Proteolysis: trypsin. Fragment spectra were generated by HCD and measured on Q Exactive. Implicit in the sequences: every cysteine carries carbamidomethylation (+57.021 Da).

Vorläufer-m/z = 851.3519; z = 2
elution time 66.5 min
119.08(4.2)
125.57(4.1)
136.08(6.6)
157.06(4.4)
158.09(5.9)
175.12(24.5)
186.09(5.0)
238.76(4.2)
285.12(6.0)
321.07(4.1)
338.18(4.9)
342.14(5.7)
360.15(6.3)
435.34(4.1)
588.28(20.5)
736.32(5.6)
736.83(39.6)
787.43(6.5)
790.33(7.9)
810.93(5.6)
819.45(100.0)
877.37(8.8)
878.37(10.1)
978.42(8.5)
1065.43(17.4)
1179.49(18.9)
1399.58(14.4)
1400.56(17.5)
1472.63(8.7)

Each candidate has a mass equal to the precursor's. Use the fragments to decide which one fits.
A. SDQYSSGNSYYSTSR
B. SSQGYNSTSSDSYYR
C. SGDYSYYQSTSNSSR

Best fit: B
In terms of matched b and y ions, the counts are 1 for A, 10 for B and 1 for C.

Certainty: confident
Ion assignments: y1 +R (175.12), y2 +Y (338.18), y4 +SY (588.28), y6 +SD (790.33), y7 +S (877.37), y8 +T (978.42), y9 +S (1065.43), y10 +N (1179.49), y12 +GY (1399.58), b4 (360.15), y1-17 (158.09), b2-18 (157.06), b3-18 (285.12), b4-18 (342.14), internal-QG (186.09), immonium Y (136.08)